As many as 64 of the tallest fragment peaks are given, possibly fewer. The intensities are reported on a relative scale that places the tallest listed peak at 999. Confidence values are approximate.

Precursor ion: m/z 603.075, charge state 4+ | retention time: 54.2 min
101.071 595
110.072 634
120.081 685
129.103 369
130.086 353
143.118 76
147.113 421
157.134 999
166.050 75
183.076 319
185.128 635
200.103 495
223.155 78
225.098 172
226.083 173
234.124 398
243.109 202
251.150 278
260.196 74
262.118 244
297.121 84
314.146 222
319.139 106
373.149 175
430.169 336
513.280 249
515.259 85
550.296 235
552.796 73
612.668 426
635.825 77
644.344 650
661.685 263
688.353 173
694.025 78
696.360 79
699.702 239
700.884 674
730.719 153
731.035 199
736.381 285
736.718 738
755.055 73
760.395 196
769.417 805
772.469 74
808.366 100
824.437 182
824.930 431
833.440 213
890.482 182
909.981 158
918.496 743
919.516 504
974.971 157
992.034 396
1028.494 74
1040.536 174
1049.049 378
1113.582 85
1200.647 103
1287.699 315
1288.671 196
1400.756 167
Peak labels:
147.11 → y1
260.20 → y2
772.47 → y6
1200.65 → y10
1287.70 → y11
644.34 → y11^2
1400.76 → y12
700.88 → y12^2
769.42 → y13^2
513.28 → y13^3
833.44 → y14^2
918.50 → y16^2
612.67 → y16^3
992.03 → y17^2
661.69 → y17^3
1049.05 → y18^2
699.70 → y18^3
185.13 → b2
755.06 → b20^3
129.10 → y1-18
130.09 → y1-17
635.83 → y11-17^2
824.44 → y14-18^2
824.93 → y14-17^2
909.98 → y16-17^2
1040.54 → y18-17^2
552.80 → b10-18^2
157.13 → a2
200.10 → int(AQ)
223.16 → int(HL-28)
234.12 → int(NF-28)
243.11 → int(QN)
251.15 → int(HL)
262.12 → int(NF)
314.15 → int(AQN)
319.14 → int(NFG)
101.07 → immonium Q
110.07 → immonium H
120.08 → immonium F
Peptide call: IAQNFGLQHLSSGHFLRENIK
Confidence: 99%
Alternative assignments: none in contention
Mods: none
Formula: C108H169N33O30
Calculated monoisotopic mass: 2408.2713 Da
Explained intensity: 73%
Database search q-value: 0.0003
Organism: Homo sapiens
Precursor neutral mass: 2408.271 Da
Residues the ladder does not order: I1-A2, G6-L7, S12-F15, L16-N19

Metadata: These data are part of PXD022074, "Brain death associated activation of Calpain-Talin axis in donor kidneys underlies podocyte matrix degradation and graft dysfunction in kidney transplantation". The sample derives from Homo sapiens. The proteins were cleaved with trypsin. Source instrument: Q Exactive HF.